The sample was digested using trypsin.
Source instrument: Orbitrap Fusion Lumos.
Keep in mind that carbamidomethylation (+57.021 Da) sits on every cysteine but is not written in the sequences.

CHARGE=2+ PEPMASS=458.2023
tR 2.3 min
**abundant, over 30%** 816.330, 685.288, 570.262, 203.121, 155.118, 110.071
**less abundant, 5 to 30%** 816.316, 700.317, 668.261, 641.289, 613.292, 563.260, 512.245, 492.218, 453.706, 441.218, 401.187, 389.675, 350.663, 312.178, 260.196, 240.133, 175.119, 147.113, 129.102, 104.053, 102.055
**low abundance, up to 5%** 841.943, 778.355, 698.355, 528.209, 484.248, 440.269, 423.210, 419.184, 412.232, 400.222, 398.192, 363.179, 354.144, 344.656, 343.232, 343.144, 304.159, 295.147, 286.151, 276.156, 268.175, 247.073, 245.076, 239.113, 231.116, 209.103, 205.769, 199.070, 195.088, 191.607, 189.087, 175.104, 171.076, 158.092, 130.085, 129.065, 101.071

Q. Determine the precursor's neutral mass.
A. Taking the proton mass 1.00728 off the m/z and then multiplying by 2 gives 914.390 Da.

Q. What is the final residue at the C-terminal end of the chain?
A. Arginine, written R.

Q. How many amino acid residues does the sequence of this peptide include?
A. The peptide has 7 residues.

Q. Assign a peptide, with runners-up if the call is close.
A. VMDEEHR (confidence 99%)

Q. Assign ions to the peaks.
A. 102.055: Imm-E, 104.053: Imm-M, 110.071: Imm-H, 158.092: y1-NH3, 175.119: y1, 203.121: a2, 231.116: b2, 245.076: internal-DE, 247.073: internal-MD, 312.178: y2, 343.144: y5 2+, 423.210: y3-H2O, 441.218: y3, 570.262: y4, 668.261: y5-NH3, 685.288: y5, 816.330: y6

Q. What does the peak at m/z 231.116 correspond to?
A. It is b2 at m/z 231.116: the first 2 residues (VM), charge 1+.

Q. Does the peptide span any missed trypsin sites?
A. Missed sites: 0.